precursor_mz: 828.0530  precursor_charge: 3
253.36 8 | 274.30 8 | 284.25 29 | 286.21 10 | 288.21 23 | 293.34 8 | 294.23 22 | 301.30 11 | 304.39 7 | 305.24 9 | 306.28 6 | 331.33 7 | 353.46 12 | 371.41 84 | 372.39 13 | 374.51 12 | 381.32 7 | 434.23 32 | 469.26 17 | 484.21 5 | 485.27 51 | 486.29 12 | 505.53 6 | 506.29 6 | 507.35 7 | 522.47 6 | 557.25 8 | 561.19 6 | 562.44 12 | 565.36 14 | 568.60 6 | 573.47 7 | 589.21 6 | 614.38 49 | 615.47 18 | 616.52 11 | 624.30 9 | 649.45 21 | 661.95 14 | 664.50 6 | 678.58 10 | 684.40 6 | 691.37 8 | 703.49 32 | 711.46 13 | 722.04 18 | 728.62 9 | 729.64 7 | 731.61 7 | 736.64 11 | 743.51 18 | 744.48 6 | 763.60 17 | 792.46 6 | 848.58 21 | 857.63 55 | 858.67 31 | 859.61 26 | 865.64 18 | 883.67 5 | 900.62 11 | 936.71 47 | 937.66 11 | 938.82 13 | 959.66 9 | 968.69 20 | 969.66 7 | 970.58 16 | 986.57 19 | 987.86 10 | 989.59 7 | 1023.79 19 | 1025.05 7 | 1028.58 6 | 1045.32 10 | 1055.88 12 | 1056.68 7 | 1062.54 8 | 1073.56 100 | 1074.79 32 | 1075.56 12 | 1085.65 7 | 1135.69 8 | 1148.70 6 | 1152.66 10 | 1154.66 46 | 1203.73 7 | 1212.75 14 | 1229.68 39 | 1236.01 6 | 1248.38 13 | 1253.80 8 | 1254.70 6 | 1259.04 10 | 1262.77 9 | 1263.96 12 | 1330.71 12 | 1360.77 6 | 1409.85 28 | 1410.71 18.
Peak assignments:
274.30  y2
371.41  y3
372.39  y3 13C
434.23  b1
485.27  y4
486.29  y4 13C
562.44  b2
614.38  y5
649.45  b3
736.64  b4
743.51  y6
744.48  y6 13C
848.58  b5-NH3
857.63  y7
858.67  y7 13C
936.71  b6
937.66  b6 13C
986.57  y8
1023.79  b7
1025.05  y19++
1073.56  y9
1135.69  b8-NH3
1152.66  b8
1154.66  b19++
1229.68  y11
1253.80  b9
1254.70  b9 13C
1330.71  y12
1409.85  b11
1410.71  b11 13C
Peptide candidates:
1. (itraq8)-EQSSEASETGVSENEENPVR [0.99]
PTMs: an iTRAQ 8-plex tag on the N-terminus
Theoretical neutral mass: 2481.1410 Da
Error: -1.5 ppm
Share of listed intensity explained: 51%
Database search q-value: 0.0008
Order taken from the database: E5-A6, G10-V11

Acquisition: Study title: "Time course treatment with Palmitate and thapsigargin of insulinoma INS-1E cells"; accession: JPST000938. The analysed material came from Rattus rattus. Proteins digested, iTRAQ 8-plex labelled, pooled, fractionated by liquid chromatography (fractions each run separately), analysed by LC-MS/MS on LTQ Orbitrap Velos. Sample conditions: material: INS-1E insulinoma cells; strain: INS-1E. Proteins were cut into peptides with trypsin. Measured on LTQ Orbitrap Velos (CID). Fragment m/z values are accurate only to about 0.5.